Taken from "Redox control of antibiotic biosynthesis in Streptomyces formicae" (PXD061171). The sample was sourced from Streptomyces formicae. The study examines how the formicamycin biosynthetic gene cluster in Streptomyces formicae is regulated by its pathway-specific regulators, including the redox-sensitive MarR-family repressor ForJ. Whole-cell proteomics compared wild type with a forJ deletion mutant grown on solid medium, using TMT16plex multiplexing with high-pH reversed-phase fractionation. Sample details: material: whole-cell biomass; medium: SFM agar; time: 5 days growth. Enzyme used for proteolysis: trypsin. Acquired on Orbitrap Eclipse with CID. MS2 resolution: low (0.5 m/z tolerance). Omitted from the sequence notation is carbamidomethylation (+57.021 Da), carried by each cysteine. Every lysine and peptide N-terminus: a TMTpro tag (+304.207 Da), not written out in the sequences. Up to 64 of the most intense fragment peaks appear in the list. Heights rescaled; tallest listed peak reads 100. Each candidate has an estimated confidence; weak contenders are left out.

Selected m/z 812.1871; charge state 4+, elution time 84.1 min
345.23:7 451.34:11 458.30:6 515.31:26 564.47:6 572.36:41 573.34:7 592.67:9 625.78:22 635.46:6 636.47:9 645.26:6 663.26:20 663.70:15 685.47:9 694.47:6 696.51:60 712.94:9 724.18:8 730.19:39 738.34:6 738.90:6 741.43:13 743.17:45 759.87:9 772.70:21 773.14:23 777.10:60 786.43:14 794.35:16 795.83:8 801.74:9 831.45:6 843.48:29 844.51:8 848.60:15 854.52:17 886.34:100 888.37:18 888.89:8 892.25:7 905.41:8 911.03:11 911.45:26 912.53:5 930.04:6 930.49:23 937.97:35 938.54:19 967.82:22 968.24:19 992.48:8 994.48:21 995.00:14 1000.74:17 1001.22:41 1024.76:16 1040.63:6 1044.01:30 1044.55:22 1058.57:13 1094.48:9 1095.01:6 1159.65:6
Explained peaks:
345.23,y3
458.30,y4
515.31,y5
572.36,y6
573.34,y6 13C
636.47,b9++
685.47,y7
738.34,b11++
741.43,b4-NH3
786.43,y8
843.48,y9
844.51,y9 13C
848.60,y19-H2O++
886.34,y20++ or b5
888.37,b15++
930.49,y10
937.97,b16++
994.48,b17++
1040.63,y12-H2O
1044.01,b18++
1058.57,y12
1094.48,b19++
1159.65,y13
Best hit: ARPEQQEGAGFGDGAVLVTGASGTLGGLVAR (99%)
Bond coverage: 15 of 30; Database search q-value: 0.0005; Order not fixed by the main ion series: A1-A9, G10-F11, G12-A15, G20-A21, V29-R31